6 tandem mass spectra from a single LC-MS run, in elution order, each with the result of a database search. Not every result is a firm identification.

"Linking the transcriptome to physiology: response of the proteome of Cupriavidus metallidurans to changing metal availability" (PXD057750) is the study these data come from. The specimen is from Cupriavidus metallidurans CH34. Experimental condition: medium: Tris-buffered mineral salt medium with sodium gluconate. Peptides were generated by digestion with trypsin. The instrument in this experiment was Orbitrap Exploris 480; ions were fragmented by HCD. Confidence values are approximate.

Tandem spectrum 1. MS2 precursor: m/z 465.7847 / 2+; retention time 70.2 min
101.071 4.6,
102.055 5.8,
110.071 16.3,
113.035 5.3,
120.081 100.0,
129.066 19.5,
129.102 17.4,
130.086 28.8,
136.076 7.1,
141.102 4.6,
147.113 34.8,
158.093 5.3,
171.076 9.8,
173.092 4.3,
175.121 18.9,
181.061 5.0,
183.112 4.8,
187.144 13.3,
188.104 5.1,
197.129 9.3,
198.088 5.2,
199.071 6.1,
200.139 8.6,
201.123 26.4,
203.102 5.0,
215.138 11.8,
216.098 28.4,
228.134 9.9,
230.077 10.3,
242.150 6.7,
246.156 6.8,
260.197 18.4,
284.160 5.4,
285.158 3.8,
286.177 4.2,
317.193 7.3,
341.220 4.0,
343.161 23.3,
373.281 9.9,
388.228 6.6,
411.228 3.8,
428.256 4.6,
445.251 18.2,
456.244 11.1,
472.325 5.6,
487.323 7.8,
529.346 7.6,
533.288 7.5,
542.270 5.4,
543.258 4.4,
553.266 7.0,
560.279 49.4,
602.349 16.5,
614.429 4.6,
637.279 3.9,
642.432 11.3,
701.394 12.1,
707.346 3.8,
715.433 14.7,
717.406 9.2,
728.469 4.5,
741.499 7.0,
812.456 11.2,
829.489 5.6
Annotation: 147.113 y1; 130.086 y1-NH3; 260.197 y2; 129.102 y1-H2O; 373.281 y3; 203.102 b2; 614.429 y6; 728.469 y7
Proposed peptides:
1. TTNLGALLK: medium

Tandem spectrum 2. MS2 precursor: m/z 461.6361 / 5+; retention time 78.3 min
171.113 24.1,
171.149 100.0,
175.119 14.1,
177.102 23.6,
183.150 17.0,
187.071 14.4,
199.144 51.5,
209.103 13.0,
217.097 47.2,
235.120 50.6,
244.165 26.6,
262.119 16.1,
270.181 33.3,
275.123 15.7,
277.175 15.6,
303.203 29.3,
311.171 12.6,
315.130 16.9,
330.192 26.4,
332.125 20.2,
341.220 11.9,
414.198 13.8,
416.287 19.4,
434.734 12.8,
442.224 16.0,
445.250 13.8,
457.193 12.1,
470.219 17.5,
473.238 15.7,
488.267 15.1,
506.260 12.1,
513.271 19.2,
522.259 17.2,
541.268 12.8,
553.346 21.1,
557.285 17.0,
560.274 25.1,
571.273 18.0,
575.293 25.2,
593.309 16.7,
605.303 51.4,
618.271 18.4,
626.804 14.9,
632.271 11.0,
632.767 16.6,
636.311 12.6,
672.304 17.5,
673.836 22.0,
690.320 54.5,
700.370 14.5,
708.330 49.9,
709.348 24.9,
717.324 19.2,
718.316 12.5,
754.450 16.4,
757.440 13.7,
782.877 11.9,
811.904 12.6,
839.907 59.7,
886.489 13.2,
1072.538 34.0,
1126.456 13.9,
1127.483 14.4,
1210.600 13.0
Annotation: 171.149 a2; 839.907 y16(2+); 199.144 b2; 605.303 y11(2+); 1072.538 y10; 270.181 b3; 303.203 y3; 560.274 y16(3+); 709.348 y13(2+); 171.113 int VA; 673.836 y12(2+); 553.346 y5; 416.287 y4; 513.271 b6; 522.259 y14(3+); 315.130 int AAN(deam)G; 262.119 int GGF; 275.123 int HH; 473.238 y13(3+); 277.175 y5(2+); 187.071 int AN(deam); 757.440 y7; 886.489 y8; 209.103 int AH; 434.734 y8-H2O(2+); 541.268 y15(3+); 636.311 b14-H2O(2+); 782.877 y14(2+); 341.220 b4
Proposed peptides:
1. VVAAN(deam)GLGGFAHHGEEGFHLGVK: fairly high
Elemental formula: C104H154N30O30
Precursor error: -0.3 ppm
Species: Cupriavidus metallidurans
Order not fixed by the main ion series: N5-G6, G14-E15, G17-F18, G21-K23

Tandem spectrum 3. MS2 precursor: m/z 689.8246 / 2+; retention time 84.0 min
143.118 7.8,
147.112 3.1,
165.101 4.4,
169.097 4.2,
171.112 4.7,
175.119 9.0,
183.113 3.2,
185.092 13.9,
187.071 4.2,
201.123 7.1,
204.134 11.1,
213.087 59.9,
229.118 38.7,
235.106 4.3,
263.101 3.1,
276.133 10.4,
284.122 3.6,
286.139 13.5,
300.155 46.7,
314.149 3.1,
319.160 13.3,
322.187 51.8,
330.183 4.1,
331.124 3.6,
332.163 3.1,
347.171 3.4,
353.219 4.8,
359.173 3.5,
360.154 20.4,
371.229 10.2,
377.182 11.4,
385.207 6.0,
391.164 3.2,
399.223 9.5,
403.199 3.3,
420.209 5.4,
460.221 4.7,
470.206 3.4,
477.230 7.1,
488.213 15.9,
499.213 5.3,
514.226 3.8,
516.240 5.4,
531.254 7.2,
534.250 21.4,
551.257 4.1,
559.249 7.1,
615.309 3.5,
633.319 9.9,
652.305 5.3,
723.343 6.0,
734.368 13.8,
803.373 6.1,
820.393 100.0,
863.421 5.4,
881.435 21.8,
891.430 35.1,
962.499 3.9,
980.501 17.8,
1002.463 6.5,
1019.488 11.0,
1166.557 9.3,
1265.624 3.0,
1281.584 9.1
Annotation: 820.393 y8; 213.087 b2; 322.187 y2; 891.430 y9; 360.154 b3; 488.213 b4; 185.092 a2; 1019.488 y10; 276.133 int FQ; 1166.557 y11; 1281.584 y12; 175.119 y1; 531.254 a5; 559.249 b5; 1002.463 y10-NH3; 803.373 y8-NH3; 723.343 y7; 652.305 y6; 499.213 int PATGGD; 460.221 a4; 235.106 int DF-CO; 169.097 int AP; 551.257 y5; 331.124 int TGGD; 470.206 b4-H2O; 347.171 int FQA; 263.101 int DF; 332.163 a3
Proposed peptides:
1. PDFQAPATGGDFR: high
Elemental formula: C61H87N17O20
Precursor error: +2.4 ppm
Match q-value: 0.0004
Species: Cupriavidus metallidurans
Order not fixed by the main ion series: G9-D11

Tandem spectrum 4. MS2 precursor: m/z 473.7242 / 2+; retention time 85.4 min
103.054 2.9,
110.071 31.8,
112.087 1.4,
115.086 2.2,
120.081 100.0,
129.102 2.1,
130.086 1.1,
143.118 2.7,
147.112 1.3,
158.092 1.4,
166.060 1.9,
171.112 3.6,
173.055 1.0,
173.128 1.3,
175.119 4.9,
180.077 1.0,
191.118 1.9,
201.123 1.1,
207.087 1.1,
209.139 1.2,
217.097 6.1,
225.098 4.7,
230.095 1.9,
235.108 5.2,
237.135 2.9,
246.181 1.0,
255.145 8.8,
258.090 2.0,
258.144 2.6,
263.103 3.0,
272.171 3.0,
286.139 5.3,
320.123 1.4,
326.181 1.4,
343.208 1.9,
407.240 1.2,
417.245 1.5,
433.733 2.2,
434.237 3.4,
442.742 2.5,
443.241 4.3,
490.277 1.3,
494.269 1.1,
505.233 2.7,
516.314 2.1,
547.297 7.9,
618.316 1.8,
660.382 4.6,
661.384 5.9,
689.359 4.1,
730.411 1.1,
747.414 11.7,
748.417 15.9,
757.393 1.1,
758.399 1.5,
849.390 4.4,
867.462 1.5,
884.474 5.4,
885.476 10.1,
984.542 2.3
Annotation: 175.119 y1; 849.390 y8; 689.359 y7; 505.233 y5; 258.090 b2; 230.095 a2; 618.316 y6; 112.087 Imm-R-NH3; 158.092 y1-NH3
Proposed peptides:
1. PC(cam)ALSGGER: fairly high
Elemental formula: C37H63N13O14S
Precursor error: +0.0 ppm
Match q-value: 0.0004
Species: Cupriavidus metallidurans
Order not fixed by the main ion series: S5-E8

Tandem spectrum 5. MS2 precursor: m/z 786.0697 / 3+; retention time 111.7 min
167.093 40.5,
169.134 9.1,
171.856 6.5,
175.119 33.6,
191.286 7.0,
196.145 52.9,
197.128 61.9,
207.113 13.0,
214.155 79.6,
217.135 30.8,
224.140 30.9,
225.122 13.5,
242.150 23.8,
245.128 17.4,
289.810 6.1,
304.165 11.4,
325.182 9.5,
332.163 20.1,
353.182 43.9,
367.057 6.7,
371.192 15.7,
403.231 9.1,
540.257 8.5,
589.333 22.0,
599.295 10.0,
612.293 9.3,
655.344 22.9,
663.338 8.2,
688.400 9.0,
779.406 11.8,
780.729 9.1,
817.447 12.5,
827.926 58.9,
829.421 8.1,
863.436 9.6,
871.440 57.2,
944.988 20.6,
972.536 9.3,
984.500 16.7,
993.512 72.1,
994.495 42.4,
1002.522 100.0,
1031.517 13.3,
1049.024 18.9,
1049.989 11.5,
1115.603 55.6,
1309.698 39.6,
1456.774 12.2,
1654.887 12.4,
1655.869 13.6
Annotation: 1002.522 y9; 214.155 a2; 993.512 y17(2+); 827.926 y14(2+); 871.440 y15(2+); 1115.603 y10; 353.182 b3-H2O; 1309.698 y11; 175.119 y1; 224.140 b2-H2O; 217.135 int PF-CO; 242.150 b2; 655.344 y11(2+); 589.333 y5; 944.988 y16(2+); 332.163 int PFS; 1049.024 y18-H2O(2+); 245.128 int PF; 984.500 y9-H2O; 371.192 b3; 225.122 b2-NH3; 817.447 y7; 1654.887 y14; 1456.774 y12; 779.406 y13(2+); 304.165 y2; 612.293 b10-H2O(2+); 403.231 y3; 688.400 y6; 540.257 int PTFH(cam)
Proposed peptides:
1. QIEPFSPTFH(cam)LGQEVSVVER: fairly high
Elemental formula: C106H162N28O33
Precursor error: +0.6 ppm
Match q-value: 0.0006
Species: Cupriavidus metallidurans
Order not fixed by the main ion series: Q1-I2, G12-Q13, S16-V17

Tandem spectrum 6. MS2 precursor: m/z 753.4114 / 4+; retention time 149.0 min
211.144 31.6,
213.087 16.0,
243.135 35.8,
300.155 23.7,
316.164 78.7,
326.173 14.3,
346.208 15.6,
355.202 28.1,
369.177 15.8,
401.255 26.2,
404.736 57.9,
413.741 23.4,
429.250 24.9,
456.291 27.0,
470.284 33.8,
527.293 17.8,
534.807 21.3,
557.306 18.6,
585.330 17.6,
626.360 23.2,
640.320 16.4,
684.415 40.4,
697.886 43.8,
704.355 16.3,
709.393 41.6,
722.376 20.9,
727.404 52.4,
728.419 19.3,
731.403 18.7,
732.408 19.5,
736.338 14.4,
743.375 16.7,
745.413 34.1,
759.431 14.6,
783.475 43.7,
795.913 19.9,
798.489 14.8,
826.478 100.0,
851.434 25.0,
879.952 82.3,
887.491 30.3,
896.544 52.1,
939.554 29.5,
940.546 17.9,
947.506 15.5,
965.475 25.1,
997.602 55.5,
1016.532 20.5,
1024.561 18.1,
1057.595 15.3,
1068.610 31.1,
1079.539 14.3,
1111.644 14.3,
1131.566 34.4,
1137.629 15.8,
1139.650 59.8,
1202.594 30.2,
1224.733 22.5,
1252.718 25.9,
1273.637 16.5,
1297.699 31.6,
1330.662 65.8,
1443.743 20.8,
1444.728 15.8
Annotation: 826.478 b8; 879.952 y17(2+); 316.164 int PAF; 1330.662 y13; 1139.650 b11; 404.736 b8-H2O(2+); 727.404 b7; 709.393 b7-H2O; 243.135 int LE; 1131.566 y10; 470.284 b9(2+); 211.144 int LP; 1068.610 b10; 887.491 y8; 1202.594 y11; 939.554 b9; 355.202 b7-H2O(2+); 1252.718 b12; 429.250 int LPAF; 300.155 int AEV; 413.741 b8(2+); 626.360 b6; 1224.733 a12; 534.807 b10(2+); 722.376 y14(2+); 1443.743 y14; 1016.532 y9; 795.913 y15(2+); 731.403 y6; 557.306 int PAFLGA; 940.546 b19(2+); 527.293 b5; 1273.637 y12; 346.208 y3; 1111.644 a11
Proposed peptides:
1. RLGAEVTVLEALPAFLGAADEGVAK(cam)EAQK: medium